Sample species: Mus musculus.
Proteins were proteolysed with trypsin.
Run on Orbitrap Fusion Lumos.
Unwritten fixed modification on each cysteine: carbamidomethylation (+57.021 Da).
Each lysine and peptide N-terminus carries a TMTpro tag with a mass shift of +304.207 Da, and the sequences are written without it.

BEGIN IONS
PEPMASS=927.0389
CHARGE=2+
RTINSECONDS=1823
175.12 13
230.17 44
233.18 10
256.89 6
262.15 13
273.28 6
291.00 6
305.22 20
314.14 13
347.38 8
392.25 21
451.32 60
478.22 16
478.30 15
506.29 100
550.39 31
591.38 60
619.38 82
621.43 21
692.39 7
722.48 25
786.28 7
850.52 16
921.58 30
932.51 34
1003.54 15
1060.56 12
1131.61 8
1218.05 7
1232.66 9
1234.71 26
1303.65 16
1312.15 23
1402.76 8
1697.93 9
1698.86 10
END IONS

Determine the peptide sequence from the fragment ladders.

Charge 2+ and m/z 927.0389 put the neutral mass of the precursor at 1852.063 Da.

The y ions, taken from the C-terminus, build up from water plus a proton (19.018):
y1 451.32: +432.30 = K(+304.21)
y2 550.39: +99.07 = V
y3 621.43: +71.04 = A
y4 722.48: +101.05 = T
y 850.52: +128.04 = a gap that could be Q, or A + G
From the final y ion to the full peptide (MH+): 1002.55 = a gap, not read here

From the N-terminus, the b series, with one proton (1.007) as its origin:
b1 392.25: +391.24 = S with the terminal +304.21
b2 506.29: +114.04 = N
b3 619.38: +113.09 = L/I
b 932.51: +313.13 = a gap, not read here
b 1003.54: +71.03 = A
b 1060.56: +57.02 = G
b 1131.61: +71.05 = A
b 1232.66: +101.05 = T
b 1402.76: +170.10 = a gap that could be A + V, or G + L/I
From the last b ion to the whole peptide (MH+, less water): 432.30 = K(+304.21)

Result: SNL(313.13 Da)AGATAVK, incomplete where a mass is shown. I and L are not distinguished.

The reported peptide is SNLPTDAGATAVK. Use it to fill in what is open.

313.13: PTD, 313.127 by calculation
Peptide mass: 1852.055 Da (calculated).

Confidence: firm, 99%
Fragment annotation: 305.22 [tag ion] | 314.14 [internal-PTD] | 392.25 [b1] | 451.32 [y1] | 478.30 [a2] | 506.29 [b2] | 550.39 [y2] | 591.38 [a3] | 619.38 [b3] | 621.43 [y3] | 722.48 [y4] | 850.52 [y6] | 921.58 [y7] | 932.51 [b6] | 1003.54 [b7] | 1060.56 [b8] | 1131.61 [b9] | 1232.66 [b10] | 1234.71 [y10] | 1402.76 [b12]